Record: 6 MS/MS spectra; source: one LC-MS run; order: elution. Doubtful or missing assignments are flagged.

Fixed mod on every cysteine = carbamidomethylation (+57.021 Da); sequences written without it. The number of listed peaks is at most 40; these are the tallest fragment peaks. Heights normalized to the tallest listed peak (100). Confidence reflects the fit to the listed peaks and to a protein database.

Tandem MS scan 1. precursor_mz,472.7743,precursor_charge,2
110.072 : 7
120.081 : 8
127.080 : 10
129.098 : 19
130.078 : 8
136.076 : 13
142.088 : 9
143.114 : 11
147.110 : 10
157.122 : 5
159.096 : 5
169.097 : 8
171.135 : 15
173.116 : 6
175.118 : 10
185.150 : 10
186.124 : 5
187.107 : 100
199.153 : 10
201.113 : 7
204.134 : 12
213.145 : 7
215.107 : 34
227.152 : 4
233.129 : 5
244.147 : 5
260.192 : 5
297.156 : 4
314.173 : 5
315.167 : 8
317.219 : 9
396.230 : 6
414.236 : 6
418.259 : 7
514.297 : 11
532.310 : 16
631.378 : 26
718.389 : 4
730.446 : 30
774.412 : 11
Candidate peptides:
* DVVVNTLGK [0.99]
Elemental formula: C41H73N11O14
Precursor mass error: +0.2 ppm
Explained intensity: 47%
Protein: Polymeric immunoglobulin receptor (PIGR, P01833)
Residues: 280-288
Peak assignments: y2-H2O (186.124) | a2 (187.107) | y2 (204.134) | internal VNT-H2O (297.156) | b3 (314.173) | internal VNT (315.167) | y3 (317.219) | internal VVNT (414.236) | y5-H2O (514.297) | y5 (532.310) | y6 (631.378) | y7 (730.446)

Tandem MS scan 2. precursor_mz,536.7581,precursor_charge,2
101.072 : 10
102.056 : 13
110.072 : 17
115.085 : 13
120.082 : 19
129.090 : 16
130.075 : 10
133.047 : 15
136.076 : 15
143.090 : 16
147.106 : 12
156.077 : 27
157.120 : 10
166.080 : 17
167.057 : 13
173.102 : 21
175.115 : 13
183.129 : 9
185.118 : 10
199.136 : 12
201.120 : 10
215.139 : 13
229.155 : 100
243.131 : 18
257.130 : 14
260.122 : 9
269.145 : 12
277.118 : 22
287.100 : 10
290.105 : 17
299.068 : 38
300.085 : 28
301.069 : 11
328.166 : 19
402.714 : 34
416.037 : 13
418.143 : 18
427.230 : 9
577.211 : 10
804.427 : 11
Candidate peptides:
* AAGGAVCEQPL [0.75]
* other [0.25]
Peak assignments: Q immonium (101.072) | E immonium (102.056) | a2 (115.085) | y2 (229.155) | b5 (328.166) | b6 (427.230)

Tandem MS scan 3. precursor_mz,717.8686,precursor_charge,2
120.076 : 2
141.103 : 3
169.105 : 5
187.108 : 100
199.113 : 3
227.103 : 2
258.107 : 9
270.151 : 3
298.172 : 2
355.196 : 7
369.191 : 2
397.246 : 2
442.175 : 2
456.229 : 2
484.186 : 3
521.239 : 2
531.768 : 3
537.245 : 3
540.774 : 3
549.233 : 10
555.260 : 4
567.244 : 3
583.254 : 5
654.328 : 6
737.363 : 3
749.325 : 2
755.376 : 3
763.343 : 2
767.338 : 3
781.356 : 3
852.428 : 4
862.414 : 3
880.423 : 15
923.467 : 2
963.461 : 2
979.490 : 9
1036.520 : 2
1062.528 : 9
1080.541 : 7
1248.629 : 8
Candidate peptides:
* VPEPCPSIVTPAPA [0.90]
Elemental formula: C64H103N15O20S
Precursor mass error: +0.1 ppm
Explained intensity: 74%
Protein: Cornifin-B (SPRR1B, P22528)
Residues: 69-82
Peak assignments: y2 (187.108) | internal PE (227.103) | a3 (298.172) | y4 (355.196) | internal PSIV (397.246) | internal PCPS (442.175) | internal PEPC (484.186) | a5 (555.260) | b5 (583.254) | internal PCPSIV (654.328) | b7-H2O (749.325) | b7 (767.338) | a8 (852.428) | b8-H2O (862.414) | b8 (880.423) | b9 (979.490) | b10-H2O (1062.528) | b10 (1080.541) | b12 (1248.629)

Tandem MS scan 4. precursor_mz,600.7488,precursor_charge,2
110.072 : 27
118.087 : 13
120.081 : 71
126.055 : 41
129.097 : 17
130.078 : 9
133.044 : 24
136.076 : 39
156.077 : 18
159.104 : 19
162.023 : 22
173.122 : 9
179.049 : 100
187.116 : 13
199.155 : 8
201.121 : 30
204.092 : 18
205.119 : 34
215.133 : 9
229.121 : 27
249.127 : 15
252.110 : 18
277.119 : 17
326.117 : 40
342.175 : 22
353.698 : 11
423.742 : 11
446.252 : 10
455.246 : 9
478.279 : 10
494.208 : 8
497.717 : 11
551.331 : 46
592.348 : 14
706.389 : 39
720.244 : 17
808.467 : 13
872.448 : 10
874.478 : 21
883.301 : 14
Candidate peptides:
* M(ox)PCAEDYLSV [0.70]
* other [0.30]
Peak assignments: y1 (118.087) | C(cam) immonium (133.044) | Y immonium (136.076) | y2 (205.119) | b6 (720.244) | b7 (883.301)

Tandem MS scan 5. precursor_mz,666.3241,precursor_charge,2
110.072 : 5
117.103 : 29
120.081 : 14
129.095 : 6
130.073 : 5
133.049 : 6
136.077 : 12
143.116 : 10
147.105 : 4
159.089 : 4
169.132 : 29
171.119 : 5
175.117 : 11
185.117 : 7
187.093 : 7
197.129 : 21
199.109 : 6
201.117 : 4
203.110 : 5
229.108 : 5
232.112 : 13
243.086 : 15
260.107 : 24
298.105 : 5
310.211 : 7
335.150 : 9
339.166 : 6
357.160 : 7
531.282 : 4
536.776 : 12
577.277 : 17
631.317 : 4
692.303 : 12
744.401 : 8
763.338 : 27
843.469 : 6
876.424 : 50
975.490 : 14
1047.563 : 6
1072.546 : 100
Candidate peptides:
* VCPVLADIECR [0.99]
Elemental formula: C55H94N16O18S2
Precursor mass error: -2.8 ppm
Explained intensity: 65%
Protein: Mucin-5B (MUC5B, Q9HC84)
Residues: 1371-1381
Peak assignments: internal PV-CO (169.132) | y1 (175.117) | internal PV (197.129) | a2 (232.112) | b2 (260.107) | internal PVL (310.211) | y2 (335.150) | b3 (357.160) | y9++ (536.776) | y4 (577.277) | y5 (692.303) | y6 (763.338) | y7 (876.424) | y8 (975.490) | y9 (1072.546)

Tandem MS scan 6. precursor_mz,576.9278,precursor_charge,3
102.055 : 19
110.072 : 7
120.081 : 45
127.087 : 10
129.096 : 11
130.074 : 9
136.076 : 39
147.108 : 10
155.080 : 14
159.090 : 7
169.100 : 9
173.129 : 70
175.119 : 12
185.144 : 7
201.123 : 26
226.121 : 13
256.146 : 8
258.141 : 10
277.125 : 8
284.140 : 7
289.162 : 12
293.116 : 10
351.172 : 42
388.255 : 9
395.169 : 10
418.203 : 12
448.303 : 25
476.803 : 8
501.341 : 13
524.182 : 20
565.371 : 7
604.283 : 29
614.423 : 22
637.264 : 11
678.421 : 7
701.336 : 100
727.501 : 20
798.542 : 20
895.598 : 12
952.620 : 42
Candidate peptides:
* CSFEIYEVPWENR [0.99]
Elemental formula: C78H109N19O24S
Precursor mass error: +0.1 ppm
Explained intensity: 47%
Protein: Cystatin-SN (CST1, P01037)
Residues: 118-130
Peak assignments: E immonium (102.055) | F immonium (120.081) | Y immonium (136.076) | W immonium (159.090) | y1 (175.119) | internal PW-CO (256.146) | internal PW (284.140) | y2 (289.162) | y5++ (351.172) | y3 (418.203) | b4 (524.182) | y4 (604.283) | b5 (637.264) | y5 (701.336)

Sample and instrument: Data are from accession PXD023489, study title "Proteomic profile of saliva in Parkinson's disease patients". The material is from Homo sapiens. The study asks whether the salivary proteome differs between Parkinson's disease patients and age- and sex-matched healthy controls, as a potential source of biomarkers. Saliva from 24 patients and 15 controls was analysed by label-free LC-MS/MS, and upstream regulators were predicted. Saliva in urea buffer, reduced with TCEP, alkylated with IAA, SP3 bead cleanup, trypsin/Lys-C digestion; nanoAcquity BEH C18 nanoLC (160 min gradient) coupled to Q Exactive, data-dependent top-12, label-free. Sample conditions: material: saliva. Cleavage enzyme: trypsin. Instrument | Q Exactive.